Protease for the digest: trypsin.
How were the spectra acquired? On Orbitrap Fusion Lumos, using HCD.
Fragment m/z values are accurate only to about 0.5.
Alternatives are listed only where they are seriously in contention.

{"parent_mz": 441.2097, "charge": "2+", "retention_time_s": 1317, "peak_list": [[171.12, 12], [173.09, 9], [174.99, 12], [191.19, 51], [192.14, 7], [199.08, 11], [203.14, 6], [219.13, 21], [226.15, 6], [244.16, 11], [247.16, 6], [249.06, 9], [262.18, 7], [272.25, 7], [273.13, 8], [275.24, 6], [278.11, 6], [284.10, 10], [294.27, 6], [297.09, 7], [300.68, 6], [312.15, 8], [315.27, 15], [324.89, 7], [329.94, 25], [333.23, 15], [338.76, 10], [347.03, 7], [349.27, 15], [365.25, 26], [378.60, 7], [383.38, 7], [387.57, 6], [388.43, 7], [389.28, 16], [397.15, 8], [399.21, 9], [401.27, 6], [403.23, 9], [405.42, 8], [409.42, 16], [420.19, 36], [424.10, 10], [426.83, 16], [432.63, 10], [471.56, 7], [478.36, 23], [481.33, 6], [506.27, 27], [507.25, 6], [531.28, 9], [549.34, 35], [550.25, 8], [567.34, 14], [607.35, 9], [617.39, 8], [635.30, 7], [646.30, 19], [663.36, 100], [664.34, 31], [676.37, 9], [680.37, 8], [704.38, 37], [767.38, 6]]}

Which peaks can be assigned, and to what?
262.18: y2 +SR, 349.27: y3 +S, 420.19: y4 +A, 549.34: y5 +E, 275.24: y5^2, 663.36: y6 +N, 219.13: b2 +AF, 333.23: b3 +N, 244.16: y2-H2O, 403.23: y4-NH3, 531.28: y5-H2O, 646.30: y6-NH3, 315.27: b3-H2O, 191.19: a2, 550.25: y5 13C, 664.34: y6 13C

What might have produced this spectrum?
AFNEASSR
Probability: 99%
Not ruled out: none close

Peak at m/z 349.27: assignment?
m/z 349.27 corresponds to y3, i.e. the last 3 residues (SSR), charge 1+.

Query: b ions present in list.
b2 and b3.

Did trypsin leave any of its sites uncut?
None present.

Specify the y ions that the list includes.
y2, y3, y4, y5 and y6.